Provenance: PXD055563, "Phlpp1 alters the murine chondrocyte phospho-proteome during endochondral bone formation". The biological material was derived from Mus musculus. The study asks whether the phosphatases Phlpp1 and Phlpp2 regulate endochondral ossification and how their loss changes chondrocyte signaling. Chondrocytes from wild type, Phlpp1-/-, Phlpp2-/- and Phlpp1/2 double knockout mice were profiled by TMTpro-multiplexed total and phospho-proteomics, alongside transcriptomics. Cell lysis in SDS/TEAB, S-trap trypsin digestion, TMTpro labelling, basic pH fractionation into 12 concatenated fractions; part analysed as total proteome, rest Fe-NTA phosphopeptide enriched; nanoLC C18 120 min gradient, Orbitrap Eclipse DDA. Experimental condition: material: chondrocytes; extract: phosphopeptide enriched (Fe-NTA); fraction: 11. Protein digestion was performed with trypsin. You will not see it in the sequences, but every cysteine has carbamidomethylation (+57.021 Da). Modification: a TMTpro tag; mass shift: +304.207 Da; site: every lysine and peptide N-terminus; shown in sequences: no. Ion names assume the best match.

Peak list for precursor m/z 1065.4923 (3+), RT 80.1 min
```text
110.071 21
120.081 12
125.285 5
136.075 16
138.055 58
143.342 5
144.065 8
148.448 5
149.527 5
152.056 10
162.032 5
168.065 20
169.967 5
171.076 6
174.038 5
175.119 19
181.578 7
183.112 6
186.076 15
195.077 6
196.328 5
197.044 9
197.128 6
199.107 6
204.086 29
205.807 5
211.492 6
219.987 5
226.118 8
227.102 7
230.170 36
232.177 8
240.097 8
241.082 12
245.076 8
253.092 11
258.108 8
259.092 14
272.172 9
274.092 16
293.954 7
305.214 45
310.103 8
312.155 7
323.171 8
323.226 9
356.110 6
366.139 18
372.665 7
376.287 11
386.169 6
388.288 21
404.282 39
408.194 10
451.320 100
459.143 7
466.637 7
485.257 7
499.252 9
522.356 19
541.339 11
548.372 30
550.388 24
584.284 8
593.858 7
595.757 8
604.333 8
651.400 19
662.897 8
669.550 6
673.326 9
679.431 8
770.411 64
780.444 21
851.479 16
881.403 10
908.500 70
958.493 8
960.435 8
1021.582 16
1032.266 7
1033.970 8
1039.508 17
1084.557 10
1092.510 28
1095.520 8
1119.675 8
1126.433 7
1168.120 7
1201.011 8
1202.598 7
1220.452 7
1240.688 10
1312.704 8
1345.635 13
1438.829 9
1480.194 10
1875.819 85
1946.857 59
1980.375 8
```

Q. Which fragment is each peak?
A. y1+ = 451.320, y6+ = 908.500, b4+ = 770.411, y14-H2O+ = 1946.857, tag ion = 305.214, b1+ = 404.282, H immonium = 110.071, y4+ = 780.444, y2+ = 522.356, y3+ = 651.400, y7+ = 1021.582, Y immonium = 136.075, y5+ = 851.479, b9+ = 1345.635, F immonium = 120.081, a1+ = 376.287, b2+ = 541.339, b9++ = 673.326, int GAE-H2O = 240.097, int GAE = 258.108, b6++ = 485.257

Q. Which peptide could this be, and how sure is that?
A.
  VHNDAQNFDY(ph)DHDAFLGAEEAK: confident

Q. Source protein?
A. Calumenin (Calu, O35887), residues 38 to 59.

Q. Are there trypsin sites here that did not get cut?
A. None.

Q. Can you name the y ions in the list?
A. y1, y2, y3, y4, y5, y6 and y7.

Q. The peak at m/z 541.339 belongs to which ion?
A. The signal at m/z 541.339 corresponds to b2+, namely the first 2 residues (VH), charge 1+.